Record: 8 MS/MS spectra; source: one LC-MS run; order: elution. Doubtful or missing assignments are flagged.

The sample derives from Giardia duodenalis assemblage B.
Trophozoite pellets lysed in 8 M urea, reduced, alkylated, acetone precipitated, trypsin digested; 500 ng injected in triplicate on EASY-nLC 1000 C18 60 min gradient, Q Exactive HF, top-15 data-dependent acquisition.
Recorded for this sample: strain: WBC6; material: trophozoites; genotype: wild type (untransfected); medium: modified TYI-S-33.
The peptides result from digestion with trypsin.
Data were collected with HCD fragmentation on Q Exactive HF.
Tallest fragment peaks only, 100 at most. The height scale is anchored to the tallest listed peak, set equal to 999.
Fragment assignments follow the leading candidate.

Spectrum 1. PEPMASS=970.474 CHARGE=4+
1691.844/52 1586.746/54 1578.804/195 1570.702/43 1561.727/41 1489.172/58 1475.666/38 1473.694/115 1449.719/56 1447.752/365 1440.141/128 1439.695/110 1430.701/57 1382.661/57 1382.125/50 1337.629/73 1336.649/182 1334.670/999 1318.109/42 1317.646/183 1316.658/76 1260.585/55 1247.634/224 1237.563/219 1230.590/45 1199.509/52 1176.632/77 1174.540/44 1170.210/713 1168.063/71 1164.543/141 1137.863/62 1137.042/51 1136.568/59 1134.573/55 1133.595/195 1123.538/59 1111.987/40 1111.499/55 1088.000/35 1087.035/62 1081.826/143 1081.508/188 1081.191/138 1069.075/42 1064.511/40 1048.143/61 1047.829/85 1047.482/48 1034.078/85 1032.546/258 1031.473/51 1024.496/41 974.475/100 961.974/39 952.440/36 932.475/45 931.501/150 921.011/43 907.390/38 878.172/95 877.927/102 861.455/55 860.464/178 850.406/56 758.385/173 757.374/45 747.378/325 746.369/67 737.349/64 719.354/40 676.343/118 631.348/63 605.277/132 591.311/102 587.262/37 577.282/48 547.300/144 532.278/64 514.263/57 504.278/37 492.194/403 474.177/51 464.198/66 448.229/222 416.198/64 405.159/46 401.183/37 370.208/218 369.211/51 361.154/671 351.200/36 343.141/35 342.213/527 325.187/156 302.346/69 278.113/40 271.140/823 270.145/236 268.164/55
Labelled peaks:
mz,ion
504.278,y4
591.311,y5 +S
719.354,y6 +Q
850.406,y7 +M
1123.538,y9 +C(+57.02)I
1237.563,y10 +N
1336.649,y11 +V
1473.694,y12 +H
737.349,y12++
974.475,y16++
1111.499,y18++ +C(+57.02)N
1168.063,y19++ +L
1317.646,y22++ +NGK
1439.695,y24++ +DE
1489.172,y25++ +V
1047.482,y26+++ +Y
1081.191,y27+++ +T
1137.863,y29+++ +GI
1170.210,y30+++ +P
271.140,b3 +VGN
370.208,b4 +V
1561.727,y26-H2O++
342.213,a4
268.164,PGI internal
369.211,PGIT internal
405.159,C(+57.02)IM internal
532.278,PGITY internal
631.348,PGITYV internal
Call: VGNVPGITYVDENGKLC(+57.02)NPTYLHVNC(+57.02)IMQSLESR as its M+1 isotope - 60%; else VGNVPGITYVDEN(+0.98)GKLC(+57.02)NPTYLHVNC(+57.02)IMQSLESR - 40%

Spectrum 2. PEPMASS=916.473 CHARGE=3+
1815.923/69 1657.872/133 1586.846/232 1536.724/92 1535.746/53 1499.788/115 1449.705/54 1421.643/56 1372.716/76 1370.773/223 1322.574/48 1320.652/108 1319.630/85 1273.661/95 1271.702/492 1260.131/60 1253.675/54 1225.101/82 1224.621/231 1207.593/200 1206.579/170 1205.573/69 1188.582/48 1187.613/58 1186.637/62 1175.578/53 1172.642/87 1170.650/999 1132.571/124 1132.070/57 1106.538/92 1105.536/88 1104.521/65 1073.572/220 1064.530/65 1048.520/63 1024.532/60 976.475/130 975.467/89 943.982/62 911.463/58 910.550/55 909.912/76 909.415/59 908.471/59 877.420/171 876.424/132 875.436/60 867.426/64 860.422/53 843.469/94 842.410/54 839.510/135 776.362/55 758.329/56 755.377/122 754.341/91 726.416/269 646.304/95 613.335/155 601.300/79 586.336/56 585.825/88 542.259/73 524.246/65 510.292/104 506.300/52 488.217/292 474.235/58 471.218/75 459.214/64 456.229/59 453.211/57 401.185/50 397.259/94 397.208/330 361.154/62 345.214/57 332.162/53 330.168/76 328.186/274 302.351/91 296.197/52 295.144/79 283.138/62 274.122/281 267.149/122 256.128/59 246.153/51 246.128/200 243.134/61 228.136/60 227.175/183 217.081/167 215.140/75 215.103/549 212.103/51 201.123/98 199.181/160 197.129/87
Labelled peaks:
mz,ion
397.259,y3 +HIK
613.335,y5 +TD
726.416,y6 +L
839.510,y7 +I
910.550,y8 +A
1170.650,y10 +PY
585.825,y10++
1271.702,y11 +T
1370.773,y12 +V
1499.788,y13 +E
1586.846,y14 +S
1657.872,y15 +A
1815.923,y17 +GT
908.471,y17++
943.982,y18++ +A
1073.572,y21++ +STA
215.103,b2 +DV
328.186,b3 +I
488.217,b4 +C(+57.02)
601.300,b5 +I
860.422,b8 +STA
1253.675,y11-H2O
1064.530,y21-H2O++
842.410,b8-H2O
197.129,LT-H2O internal
199.181,IL-CO internal
201.123,IS internal
215.140,LT internal
217.081,SE internal
227.175,IL internal
246.128,IC(+57.02)-CO internal
274.122,IC(+57.02) internal
330.168,EVT internal
332.162,PYA internal
361.154,C(+57.02)IS internal
474.235,IC(+57.02)IS internal
Call: DVIC(+57.02)ISTAAGTASEVTPYAILTDHIK as its M+1 isotope - 99%
Monoisotopic mass: 2745.3895 Da

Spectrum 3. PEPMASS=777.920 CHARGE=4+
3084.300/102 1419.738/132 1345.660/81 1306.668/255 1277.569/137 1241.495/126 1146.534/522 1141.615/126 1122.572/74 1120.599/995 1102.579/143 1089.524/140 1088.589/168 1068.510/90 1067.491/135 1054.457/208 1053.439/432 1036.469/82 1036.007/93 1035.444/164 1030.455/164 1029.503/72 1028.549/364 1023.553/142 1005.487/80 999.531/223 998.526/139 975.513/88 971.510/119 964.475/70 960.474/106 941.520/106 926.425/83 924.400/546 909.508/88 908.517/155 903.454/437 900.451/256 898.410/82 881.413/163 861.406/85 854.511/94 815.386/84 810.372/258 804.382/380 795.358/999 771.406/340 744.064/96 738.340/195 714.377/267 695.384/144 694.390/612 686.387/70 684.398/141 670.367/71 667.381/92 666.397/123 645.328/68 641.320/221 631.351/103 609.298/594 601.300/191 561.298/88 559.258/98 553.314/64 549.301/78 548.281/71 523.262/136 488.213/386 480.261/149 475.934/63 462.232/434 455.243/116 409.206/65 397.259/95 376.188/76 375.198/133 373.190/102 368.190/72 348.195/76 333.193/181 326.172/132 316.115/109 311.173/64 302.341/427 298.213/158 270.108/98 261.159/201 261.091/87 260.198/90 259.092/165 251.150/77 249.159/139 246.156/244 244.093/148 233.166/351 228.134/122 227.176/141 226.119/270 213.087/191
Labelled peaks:
mz,ion
260.198,y2 +IK
397.259,y3 +H
694.390,y6 +PAE
908.517,y8 +LT
1023.553,y9 +D
1120.599,y10 +P
1306.668,y11 +W
1419.738,y12 +L
684.398,b6
854.511,b8 +IG
1088.589,b10 +YA
1102.579,y10-H2O
645.328,y11-NH3++
553.314,b5-H2O
666.397,b6-H2O
667.381,b6-NH3
Call: QKVSQLIGYAPQFDILWPDLTPAEHIK as its M+1 isotope - 90%
Monoisotopic mass: 3106.6492 Da

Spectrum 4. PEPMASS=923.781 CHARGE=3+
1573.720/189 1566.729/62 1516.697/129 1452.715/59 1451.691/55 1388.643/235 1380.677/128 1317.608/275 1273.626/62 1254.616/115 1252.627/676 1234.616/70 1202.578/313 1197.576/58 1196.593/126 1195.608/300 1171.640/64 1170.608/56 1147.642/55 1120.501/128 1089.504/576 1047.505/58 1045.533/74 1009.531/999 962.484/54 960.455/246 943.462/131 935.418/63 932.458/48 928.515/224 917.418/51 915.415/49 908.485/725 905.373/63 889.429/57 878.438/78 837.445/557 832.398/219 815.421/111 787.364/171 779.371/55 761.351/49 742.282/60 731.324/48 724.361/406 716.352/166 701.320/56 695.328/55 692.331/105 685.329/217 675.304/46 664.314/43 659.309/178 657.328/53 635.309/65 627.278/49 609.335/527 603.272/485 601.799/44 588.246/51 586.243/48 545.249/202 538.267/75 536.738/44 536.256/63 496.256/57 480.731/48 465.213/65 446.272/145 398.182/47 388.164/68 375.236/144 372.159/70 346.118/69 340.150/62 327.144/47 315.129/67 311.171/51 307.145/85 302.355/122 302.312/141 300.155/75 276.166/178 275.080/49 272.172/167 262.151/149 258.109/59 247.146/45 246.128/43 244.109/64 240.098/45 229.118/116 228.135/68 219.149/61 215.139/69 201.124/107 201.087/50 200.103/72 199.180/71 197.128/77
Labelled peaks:
mz,ion
276.166,y2 +TR
375.236,y3 +V
446.272,y4 +A
609.335,y5 +Y
724.361,y6 +D
837.445,y7 +L
908.485,y8 +A
1009.531,y9 +T
1195.608,y10 +W
1252.627,y11 +G
1380.677,y12 +Q
538.267,b5
685.329,b6 +F
832.398,b7 +F
960.455,b8 +Q
480.731,b8++
1089.504,b9 +E
545.249,b9++
1202.578,b10 +I
601.799,b10++
1317.608,b11 +D
659.309,b11++
1388.643,b12 +A
1516.697,b13 +Q
1573.720,b14 +G
787.364,b14++
496.256,y9-H2O++
1234.616,y11-H2O
536.738,b9-NH3++
932.458,a8
197.128,LT-H2O internal
200.103,AQ internal
201.124,VT internal
215.139,LT internal
229.118,ID internal
240.098,QE-H2O internal
244.109,GW internal
258.109,QE internal
300.155,IDA internal
315.129,DAQ internal
Call: ALTDHFFQEIDAQGWTALDYAVTR as its M+1 isotope - 99%
Monoisotopic mass: 2767.3242 Da

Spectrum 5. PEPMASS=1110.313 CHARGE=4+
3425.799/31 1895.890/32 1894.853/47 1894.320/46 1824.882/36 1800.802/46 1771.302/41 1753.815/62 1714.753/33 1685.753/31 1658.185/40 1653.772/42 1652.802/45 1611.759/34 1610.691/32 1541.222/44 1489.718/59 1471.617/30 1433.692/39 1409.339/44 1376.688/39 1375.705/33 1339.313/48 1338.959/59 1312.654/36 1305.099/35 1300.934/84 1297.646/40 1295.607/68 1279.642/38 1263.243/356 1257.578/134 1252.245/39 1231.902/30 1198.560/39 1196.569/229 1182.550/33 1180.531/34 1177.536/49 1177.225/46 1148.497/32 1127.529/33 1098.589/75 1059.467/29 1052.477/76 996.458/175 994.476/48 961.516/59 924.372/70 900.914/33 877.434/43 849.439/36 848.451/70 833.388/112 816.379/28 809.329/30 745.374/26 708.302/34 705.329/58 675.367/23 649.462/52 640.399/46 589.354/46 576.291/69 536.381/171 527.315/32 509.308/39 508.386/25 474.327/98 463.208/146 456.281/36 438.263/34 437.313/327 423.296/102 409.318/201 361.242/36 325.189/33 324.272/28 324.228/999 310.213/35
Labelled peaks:
mz,ion
361.242,y3 +LTK
474.327,y4 +L
589.354,y5 +D
848.451,y7 +C(+57.02)V
1098.589,y9 +HL
1375.705,y11 +NY
1489.718,y12 +N
745.374,y12++
1652.802,y13 +Y
877.434,y14++ +T
1824.882,y15 +A
994.476,y16++ +Y
1127.529,y29+++
1263.243,y32+++ +PYF
1300.934,y33+++ +I
310.213,b3 +VIP
423.296,b4 +L
536.381,b5 +L
649.462,b6 +I
1295.607,y22-H2O++
1653.772,y28-NH3++
1297.646,b23-H2O++
508.386,a5
324.228,IPL internal
437.313,IPLL internal
Call: VIPLLIPYFGNETDKQGYTALDYATYNNYHLC(+57.02)VDLLTK as its M+2 isotope - 55%; else VIPLLIPYFGNETDKQ(+0.98)GYTALDYATYNNYHLC(+57.02)VDLLTK as its M+1 isotope - 20%; else VIPLLIPYFGN(+0.98)ETDKQGYTALDYATYNNYHLC(+57.02)VDLLTK as its M+1 isotope - 10%

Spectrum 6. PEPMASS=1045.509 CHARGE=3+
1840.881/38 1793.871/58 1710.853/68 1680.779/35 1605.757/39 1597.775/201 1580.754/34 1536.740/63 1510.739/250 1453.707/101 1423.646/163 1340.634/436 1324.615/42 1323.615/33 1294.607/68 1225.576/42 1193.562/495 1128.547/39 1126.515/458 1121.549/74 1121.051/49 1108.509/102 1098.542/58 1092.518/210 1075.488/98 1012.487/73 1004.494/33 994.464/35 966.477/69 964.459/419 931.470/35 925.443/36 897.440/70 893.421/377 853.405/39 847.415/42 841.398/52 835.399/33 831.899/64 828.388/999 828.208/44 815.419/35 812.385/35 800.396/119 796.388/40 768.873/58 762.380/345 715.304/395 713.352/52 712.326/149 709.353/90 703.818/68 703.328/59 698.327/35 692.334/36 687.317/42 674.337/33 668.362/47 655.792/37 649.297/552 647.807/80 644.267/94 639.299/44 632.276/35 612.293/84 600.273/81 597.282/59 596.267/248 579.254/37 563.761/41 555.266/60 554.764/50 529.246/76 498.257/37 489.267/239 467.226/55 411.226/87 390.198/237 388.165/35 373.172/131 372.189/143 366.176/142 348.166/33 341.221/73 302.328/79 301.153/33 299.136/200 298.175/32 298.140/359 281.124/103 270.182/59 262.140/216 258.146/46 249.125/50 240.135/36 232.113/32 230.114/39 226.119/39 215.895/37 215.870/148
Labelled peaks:
mz,ion
262.140,y2 +DK
390.198,y3 +Q
489.267,y4 +V
649.297,y5 +C(+57.02)
762.380,y6 +L
893.421,y7 +M
964.459,y8 +A
1092.518,y9 +Q
1193.562,y10 +T
597.282,y10++
1340.634,y11 +F
1453.707,y12 +L
1510.739,y13 +G
1597.775,y14 +S
1710.853,y15 +L
1004.494,y18++ +PAE
366.176,b3 +DLH
644.267,b5 +YD
715.304,b6 +A
828.388,b7 +L
925.443,b8 +P
1126.515,b10 +SN
563.761,b10++
612.293,b11++ +P
1294.607,b12 +A
647.807,b12++
1423.646,b13 +E
712.326,b13++
1536.740,b14 +L
768.873,b14++
812.385,b15++ +S
1680.779,b16 +G
1793.871,b17 +L
897.440,b17++
1121.051,b21++
372.189,y3-H2O
373.172,y3-NH3
632.276,y5-NH3
1075.488,y9-NH3
1323.615,y11-NH3
1580.754,y14-NH3
847.415,y15-NH3++
348.166,b3-H2O
994.464,b9-H2O
1108.509,b10-H2O
639.299,b12-NH3++
703.328,b13-H2O++
703.818,b13-NH3++
1605.757,b15-H2O
831.899,b16-H2O++
800.396,a7
230.114,TQ internal
240.135,LSG-H2O internal
249.125,FT internal
258.146,LSG internal
281.124,PSN-H2O internal
298.140,PAE internal
298.175,LPS internal
299.136,PSN internal
301.153,TQA internal
388.165,C(+57.02)VQ internal
411.226,PAEL internal
467.226,PSNPA internal
498.257,PAELS internal
596.267,PSNPAE internal
1121.549,b21++ iso1
1324.615,y11-NH3 iso1
Call: DLHYDALPSNPAELSGLFTQAMLC(+57.02)VQDK as its M+1 isotope - 99%
Monoisotopic mass: 3132.4896 Da

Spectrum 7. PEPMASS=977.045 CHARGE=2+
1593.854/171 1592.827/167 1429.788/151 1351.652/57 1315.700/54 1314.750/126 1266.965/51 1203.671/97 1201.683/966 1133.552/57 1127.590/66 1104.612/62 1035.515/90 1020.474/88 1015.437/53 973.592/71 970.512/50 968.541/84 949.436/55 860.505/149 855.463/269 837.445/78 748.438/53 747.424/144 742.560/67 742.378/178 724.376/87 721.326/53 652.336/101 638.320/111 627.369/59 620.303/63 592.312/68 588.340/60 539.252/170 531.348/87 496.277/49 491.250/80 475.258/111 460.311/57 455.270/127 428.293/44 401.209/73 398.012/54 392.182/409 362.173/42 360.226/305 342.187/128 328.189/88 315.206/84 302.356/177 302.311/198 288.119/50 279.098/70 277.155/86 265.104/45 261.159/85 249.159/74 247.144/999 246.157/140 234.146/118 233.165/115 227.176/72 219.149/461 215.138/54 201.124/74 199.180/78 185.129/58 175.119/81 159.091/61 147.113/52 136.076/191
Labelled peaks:
mz,ion
147.113,y1 +K
234.146,y2 +S
460.311,y4 +LI
531.348,y5 +A
747.424,y7 +SE
860.505,y8 +L
973.592,y9 +L
1201.683,y11 +PM
1314.750,y12 +L
1429.788,y13 +D
247.144,b2 +VF
360.226,b3 +I
638.320,b5 +YD
620.303,b5-H2O
219.149,a2
185.129,AL internal
199.180,LL-CO internal
201.124,LS internal
227.176,LL internal
233.165,FI-CO internal
249.159,IY-CO internal
261.159,FI internal
277.155,IY internal
279.098,YD internal
288.119,SEA internal
392.182,IYD internal
455.270,LPML internal
539.252,FIYD internal
136.076,imm. Y
Call: VFIYDLPMLLSEALISK as its M+1 isotope - 99%
Monoisotopic mass: 1951.0740 Da

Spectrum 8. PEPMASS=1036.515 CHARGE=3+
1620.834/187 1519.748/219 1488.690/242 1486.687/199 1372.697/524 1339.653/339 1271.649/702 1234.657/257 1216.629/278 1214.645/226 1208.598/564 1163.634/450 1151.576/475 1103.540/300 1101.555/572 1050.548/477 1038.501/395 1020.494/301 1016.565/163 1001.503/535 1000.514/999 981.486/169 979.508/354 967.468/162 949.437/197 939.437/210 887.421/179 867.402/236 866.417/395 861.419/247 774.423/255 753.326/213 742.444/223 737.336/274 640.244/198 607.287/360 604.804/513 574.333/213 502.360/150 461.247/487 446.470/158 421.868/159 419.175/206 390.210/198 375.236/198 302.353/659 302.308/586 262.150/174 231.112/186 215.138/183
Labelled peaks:
mz,ion
262.150,y2 +SR
390.210,y3 +Q
461.247,y4 +A
574.333,y5 +L
979.508,y8 +EYI
1050.548,y9 +A
1163.634,y10 +L
1234.657,y11 +A
1151.576,y21++
607.287,b5
Call: MYLQAPTQDPDN(+0.98)VVEAVALAEYILAQSR as its M+1 isotope - 70%; else MYLQAPTQ(+0.98)DPDNVVEAVALAEYILAQSR as its M+1 isotope - 10%; else MYLQAPTQDPDNVVEAVALAEYILAQSR as its M+2 isotope - 10%